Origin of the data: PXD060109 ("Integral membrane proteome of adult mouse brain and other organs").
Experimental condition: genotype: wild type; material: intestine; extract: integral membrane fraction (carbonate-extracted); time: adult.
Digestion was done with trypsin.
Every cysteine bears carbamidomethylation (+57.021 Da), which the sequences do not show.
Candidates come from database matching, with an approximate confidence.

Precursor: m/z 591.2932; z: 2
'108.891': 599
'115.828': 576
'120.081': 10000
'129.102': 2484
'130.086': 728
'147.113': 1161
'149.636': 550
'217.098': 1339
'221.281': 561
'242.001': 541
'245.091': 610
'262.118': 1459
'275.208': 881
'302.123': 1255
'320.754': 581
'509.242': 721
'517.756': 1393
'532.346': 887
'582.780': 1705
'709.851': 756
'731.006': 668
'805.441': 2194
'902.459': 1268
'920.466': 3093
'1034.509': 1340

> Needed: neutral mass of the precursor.
Computed: 1180.572 Da. Method: (m/z − 1.00728) × 2.

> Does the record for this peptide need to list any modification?
No, none.

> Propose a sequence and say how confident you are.
FNDGTDEKKK
Estimated probability: 99%

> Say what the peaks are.
147.113 = y1 | 275.208 = y2 | 532.346 = y4 | 805.441 = y7 | 920.466 = y8 | 1034.509 = y9 | 517.756 = y9^2 | 262.118 = b2 | 129.102 = y1-H2O | 130.086 = y1-NH3 | 902.459 = y8-H2O | 245.091 = b2-NH3 | 582.780 = parent-NH3^2 | 120.081 = imm. F